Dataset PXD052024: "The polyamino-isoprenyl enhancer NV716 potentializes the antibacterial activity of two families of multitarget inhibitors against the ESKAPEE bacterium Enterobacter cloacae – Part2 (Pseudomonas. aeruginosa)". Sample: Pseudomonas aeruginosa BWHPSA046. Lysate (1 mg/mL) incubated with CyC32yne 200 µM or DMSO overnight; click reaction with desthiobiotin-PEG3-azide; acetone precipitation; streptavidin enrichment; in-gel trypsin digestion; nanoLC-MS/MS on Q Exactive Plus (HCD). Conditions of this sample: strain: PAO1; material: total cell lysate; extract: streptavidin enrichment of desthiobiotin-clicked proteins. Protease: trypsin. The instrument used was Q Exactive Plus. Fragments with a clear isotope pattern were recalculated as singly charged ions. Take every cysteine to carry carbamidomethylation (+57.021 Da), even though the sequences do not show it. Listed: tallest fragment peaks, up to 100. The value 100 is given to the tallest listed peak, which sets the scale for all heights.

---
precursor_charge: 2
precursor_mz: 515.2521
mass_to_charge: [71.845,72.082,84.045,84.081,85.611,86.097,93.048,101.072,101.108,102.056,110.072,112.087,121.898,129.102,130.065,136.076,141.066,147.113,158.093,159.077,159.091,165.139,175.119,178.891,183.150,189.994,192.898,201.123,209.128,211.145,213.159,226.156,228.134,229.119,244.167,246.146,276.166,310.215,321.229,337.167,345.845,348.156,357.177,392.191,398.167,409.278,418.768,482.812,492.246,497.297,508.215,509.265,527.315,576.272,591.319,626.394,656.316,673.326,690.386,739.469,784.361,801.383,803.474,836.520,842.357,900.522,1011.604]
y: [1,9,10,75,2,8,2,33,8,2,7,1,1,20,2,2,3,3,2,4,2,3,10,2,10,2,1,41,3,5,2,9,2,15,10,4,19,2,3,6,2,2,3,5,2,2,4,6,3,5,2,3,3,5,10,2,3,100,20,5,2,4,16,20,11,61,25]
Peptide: DLQPGQDTR, 98%
Modifications: none
Precursor error: +0.9 ppm
Share of listed intensity explained: 40%
Backbone bonds with an ion: 5 of 8
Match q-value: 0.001
Residues the ladder does not order: D1-L2, G5-D7
Labelled peaks:
84.045: Q-NH3 immonium
86.097: L/I immonium
101.072: Q immonium
112.087: R-NH3 immonium
158.093: y1-NH3
175.119: y1
201.123: a2
229.119: b2
276.166: y2
337.167: y6(2+)
357.177: b3
392.191: y7-H2O(2+)
398.167: internal PGQD
576.272: y5
673.326: y6
784.361: y7-NH3
801.383: y7